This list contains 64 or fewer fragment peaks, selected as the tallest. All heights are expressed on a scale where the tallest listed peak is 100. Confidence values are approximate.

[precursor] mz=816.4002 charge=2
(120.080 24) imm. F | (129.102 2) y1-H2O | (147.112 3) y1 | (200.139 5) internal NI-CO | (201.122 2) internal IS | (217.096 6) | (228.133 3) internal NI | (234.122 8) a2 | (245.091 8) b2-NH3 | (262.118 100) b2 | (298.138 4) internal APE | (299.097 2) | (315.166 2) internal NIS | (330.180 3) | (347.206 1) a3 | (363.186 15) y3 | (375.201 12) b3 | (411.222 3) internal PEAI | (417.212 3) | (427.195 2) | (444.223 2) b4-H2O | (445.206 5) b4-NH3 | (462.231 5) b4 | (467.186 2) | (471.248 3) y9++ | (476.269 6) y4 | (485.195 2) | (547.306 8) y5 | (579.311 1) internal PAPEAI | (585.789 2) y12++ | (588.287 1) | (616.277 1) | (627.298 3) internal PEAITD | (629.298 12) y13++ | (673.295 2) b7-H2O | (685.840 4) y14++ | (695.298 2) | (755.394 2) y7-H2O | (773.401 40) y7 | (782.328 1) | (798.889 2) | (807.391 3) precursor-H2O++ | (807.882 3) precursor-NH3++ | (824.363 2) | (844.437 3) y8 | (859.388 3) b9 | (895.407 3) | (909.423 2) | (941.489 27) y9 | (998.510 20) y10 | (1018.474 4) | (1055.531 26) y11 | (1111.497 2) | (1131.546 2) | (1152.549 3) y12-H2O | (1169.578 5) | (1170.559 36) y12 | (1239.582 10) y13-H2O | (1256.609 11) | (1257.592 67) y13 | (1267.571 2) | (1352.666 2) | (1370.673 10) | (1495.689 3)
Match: FNISN(+0.98)GGPAPEAITDK
Probability: 99%
Explained intensity: 87%; Backbone bonds with an ion: 12 of 15; Protein: Phosphoglucomutase-1 (PGM1, P36871)

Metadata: Origin (species): Homo sapiens. The proteins were cleaved with trypsin. Spectra were acquired by HCD fragmentation.